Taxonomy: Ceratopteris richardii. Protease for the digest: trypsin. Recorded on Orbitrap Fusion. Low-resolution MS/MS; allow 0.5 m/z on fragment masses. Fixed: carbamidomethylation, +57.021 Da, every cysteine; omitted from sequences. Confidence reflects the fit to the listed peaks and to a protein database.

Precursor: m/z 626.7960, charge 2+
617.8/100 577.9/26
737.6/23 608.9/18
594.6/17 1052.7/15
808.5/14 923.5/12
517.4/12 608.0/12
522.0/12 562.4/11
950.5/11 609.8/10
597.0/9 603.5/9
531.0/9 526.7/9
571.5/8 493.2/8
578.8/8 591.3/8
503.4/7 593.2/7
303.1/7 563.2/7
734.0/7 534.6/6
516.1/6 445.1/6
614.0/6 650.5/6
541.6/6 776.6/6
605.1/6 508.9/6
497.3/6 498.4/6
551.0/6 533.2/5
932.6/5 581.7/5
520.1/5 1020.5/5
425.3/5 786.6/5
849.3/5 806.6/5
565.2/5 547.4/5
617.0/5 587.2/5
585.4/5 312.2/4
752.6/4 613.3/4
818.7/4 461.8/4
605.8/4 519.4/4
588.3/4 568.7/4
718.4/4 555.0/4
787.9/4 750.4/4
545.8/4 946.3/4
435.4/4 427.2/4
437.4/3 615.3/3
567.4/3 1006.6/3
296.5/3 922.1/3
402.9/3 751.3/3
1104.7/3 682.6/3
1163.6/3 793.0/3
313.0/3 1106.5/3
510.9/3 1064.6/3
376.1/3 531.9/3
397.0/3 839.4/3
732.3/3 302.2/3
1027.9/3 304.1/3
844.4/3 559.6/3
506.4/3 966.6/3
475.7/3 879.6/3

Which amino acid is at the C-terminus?
It is arginine (R).

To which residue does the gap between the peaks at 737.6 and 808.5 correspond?
Taking the difference yields 70.9, in agreement with alanine (A), residue mass 71.0.

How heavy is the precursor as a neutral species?
First m/z − 1.00728, then × 2: 1251.577 Da.

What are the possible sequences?
- VTEDASM[Oxidation]SIQR (secure, 99%)

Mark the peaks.
302.2: a_3
312.2: b_3-H2O
427.2: b_4-H2O
503.4: y_4
526.7: y_9^2+
585.4: b_6-H2O
603.5: b_6
617.8: parent-H2O^2+
650.5: y_5
732.3: b_7-H2O
737.6: y_6
750.4: b_7
808.5: y_7
923.5: y_8
932.6: b_9-H2O
950.5: b_9
1052.7: y_9

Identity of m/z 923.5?
m/z 923.5: y_8, the last 8 residues (DASMSIQR), charge 1+.

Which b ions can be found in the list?
b6, b7 and b9.

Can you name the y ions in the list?
y4, y5, y6, y7, y8 and y9.

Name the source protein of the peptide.
Acetyl-CoA carboxylase (KP509_39G027900, A0A8T2Q013), residues 2043 to 2053.